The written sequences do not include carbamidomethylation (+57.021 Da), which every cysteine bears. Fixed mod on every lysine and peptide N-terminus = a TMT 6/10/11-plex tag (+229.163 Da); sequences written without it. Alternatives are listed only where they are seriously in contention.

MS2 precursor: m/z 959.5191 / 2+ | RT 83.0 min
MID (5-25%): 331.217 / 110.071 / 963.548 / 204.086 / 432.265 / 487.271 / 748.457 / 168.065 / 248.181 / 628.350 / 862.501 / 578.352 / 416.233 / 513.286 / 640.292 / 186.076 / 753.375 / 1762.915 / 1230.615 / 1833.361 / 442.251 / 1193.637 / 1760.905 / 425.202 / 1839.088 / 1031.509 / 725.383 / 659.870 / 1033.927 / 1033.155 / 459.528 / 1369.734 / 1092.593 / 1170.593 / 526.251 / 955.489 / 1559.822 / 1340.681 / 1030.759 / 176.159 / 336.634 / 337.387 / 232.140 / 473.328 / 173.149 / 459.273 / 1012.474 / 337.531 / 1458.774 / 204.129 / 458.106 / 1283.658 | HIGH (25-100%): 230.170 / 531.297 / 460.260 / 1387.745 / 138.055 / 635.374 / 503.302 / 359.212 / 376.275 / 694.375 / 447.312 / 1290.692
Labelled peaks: 376.28 y1 +K, 447.31 y2 +A, 578.35 y3 +M, 635.37 y4 +G, 748.46 y5 +L, 862.50 y6 +N, 963.55 y7 +T, 1092.59 y8 +E, 1193.64 y9 +T, 1290.69 y10 +P, 1387.75 y11 +P, 694.38 y11 2+, 1458.77 y12 +A, 1559.82 y13 +T, 359.21 b1 +E, 460.26 b2 +T, 531.30 b3 +A, 628.35 b4 +P, 955.49 b7 +PTE, 1170.59 b9 +TN, 1283.66 b10 +L, 1340.68 b11 +G, 1369.73 y11-H2O, 442.25 b2-H2O, 513.29 b3-H2O, 331.22 a1, 432.27 a2, 503.30 a3, 425.20 int(PPTE), 526.25 int(PPTET), 640.29 int(PPTETN), 230.17 whole tag
Peptide candidates:
1) ETAPPTETNLGMAK 99%
Mods: only the fixed ones | Mass error: -2.4 ppm | Intensity explained: 72% | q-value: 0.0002 | Taxon: Mus musculus

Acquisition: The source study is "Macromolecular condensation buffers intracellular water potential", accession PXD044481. Organism: Mus musculus. Sample conditions: material: primary lung fibroblasts; tmt channels: control, hypoosmotic, hyperosmotic, low temperature, high temperature (duplicates) mixed in one run. The digesting enzyme was trypsin. Acquired on Q Exactive with HCD.